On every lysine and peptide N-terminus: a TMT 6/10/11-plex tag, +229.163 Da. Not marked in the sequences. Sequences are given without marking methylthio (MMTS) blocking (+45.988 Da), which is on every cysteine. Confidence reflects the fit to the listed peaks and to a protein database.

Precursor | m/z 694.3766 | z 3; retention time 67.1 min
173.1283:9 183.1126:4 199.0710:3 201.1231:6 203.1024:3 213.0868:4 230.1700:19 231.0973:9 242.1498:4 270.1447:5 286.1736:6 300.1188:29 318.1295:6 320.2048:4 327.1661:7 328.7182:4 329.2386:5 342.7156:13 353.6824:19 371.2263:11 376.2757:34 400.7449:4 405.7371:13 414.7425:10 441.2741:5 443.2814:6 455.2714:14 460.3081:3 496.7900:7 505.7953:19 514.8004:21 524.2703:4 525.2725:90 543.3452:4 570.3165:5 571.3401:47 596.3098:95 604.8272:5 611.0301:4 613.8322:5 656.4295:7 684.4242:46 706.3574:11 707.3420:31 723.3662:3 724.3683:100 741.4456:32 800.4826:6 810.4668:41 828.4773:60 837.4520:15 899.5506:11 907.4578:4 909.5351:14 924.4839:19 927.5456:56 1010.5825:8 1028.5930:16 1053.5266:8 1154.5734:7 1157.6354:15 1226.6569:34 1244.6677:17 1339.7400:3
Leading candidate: VNQIGSVTESLQACK
Conf.: weak, 50%
Also possible: VNQIGSVTESIQACK (weak, 50%)
Mass alone cannot separate the I and L versions.
Precursor neutral mass: 2080.108 Da
Fragment matches (top candidate):
173.1283 9 internal-VT-CO
183.1126 4 internal-VT-H2O
199.0710 3 unknown
201.1231 6 internal-VT
203.1024 3 internal-TE-CO
213.0868 4 internal-TE-H2O
230.1700 19 whole tag
231.0973 9 internal-TE
242.1498 4 internal-QI
270.1447 5 unknown
286.1736 6 unknown
300.1188 29 internal-TES-H2O
318.1295 6 internal-TES
320.2048 4 unknown
327.1661 7 unknown
328.7182 4 unknown
329.2386 5 b1
342.7156 13 unknown
353.6824 19 unknown
371.2263 11 unknown
376.2757 34 y1
400.7449 4 unknown
405.7371 13 unknown
414.7425 10 unknown
441.2741 5 unknown
443.2814 6 b2
455.2714 14 unknown
460.3081 3 unknown
496.7900 7 unknown
505.7953 19 unknown
514.8004 21 unknown
524.2703 4 unknown
525.2725 90 y2
543.3452 4 a3
570.3165 5 unknown
571.3401 47 b3
596.3098 95 y3
604.8272 5 unknown
611.0301 4 unknown
613.8322 5 unknown
656.4295 7 a4
684.4242 46 b4
706.3574 11 y4-H2O
707.3420 31 y4-NH3
723.3662 3 unknown
724.3683 100 y4
741.4456 32 b5
800.4826 6 a6
810.4668 41 b6-H2O
828.4773 60 b6
837.4520 15 y5
899.5506 11 a7
907.4578 4 y6-NH3
909.5351 14 b7-H2O
924.4839 19 y6
927.5456 56 b7
1010.5825 8 b8-H2O
1028.5930 16 b8
1053.5266 8 y7
1154.5734 7 y8
1157.6354 15 b9
1226.6569 34 b10-H2O
1244.6677 17 b10
1339.7400 3 b11-H2O

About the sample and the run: Organism of origin: Mus musculus. Sample details: strain: C57BL/6J; material: quadriceps muscle; extract: TiO2 phosphopeptide enrichment (acetyl-lysine flow-through); sex: male; mixed groups: young, aged, aged + Corylin, pooled reference. Peptides were generated by digestion with trypsin. Measured on Orbitrap Fusion Lumos.